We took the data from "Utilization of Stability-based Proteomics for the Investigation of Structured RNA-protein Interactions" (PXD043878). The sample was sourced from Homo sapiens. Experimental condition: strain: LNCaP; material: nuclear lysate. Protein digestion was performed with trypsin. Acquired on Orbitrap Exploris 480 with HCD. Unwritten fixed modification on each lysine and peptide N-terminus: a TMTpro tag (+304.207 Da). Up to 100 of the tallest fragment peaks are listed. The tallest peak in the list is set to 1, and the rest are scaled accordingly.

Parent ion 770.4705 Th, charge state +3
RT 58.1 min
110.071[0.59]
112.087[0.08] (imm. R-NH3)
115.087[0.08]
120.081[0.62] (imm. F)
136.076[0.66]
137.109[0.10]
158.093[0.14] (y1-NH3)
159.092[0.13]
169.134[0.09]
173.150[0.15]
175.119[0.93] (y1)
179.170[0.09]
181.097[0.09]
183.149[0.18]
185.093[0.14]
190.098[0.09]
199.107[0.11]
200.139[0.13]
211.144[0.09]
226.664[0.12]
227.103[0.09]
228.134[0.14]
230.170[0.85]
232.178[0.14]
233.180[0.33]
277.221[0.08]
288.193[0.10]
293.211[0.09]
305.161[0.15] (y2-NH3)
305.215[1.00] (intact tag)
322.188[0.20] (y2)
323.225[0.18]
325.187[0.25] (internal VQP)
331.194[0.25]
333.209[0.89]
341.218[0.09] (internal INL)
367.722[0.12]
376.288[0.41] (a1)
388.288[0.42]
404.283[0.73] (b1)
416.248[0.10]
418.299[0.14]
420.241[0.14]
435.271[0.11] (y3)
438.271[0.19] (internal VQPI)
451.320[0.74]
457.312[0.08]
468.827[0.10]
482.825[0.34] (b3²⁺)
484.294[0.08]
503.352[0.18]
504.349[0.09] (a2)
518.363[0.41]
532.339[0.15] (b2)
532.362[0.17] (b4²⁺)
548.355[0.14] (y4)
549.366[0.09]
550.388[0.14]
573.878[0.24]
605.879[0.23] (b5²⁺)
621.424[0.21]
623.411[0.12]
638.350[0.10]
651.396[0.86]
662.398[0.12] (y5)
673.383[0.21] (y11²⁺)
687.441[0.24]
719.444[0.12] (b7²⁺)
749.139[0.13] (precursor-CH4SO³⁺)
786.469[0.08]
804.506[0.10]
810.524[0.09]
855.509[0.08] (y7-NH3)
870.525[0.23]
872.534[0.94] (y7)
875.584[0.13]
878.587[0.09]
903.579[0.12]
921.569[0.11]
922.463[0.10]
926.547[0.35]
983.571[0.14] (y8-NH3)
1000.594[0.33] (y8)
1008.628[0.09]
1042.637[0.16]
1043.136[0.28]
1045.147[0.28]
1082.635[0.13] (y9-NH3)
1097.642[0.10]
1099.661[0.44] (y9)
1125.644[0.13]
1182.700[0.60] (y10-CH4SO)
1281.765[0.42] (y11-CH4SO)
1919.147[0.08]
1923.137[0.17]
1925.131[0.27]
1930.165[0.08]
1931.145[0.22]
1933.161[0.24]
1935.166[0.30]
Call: VQKVM(ox)VQPINLIFR
P(correct): 0.99
Mods: oxidation on M5
Calculated monoisotopic mass: 2308.3950 Da
Bonds covered: 12 of 13
Protein: Small nuclear ribonucleoprotein E (SNRPE, P62304)
Protein positions: 10-23
Protein's organism: Homo sapiens
Measured neutral mass: 2308.390 Da
Order not shown by the fragments: P8-I9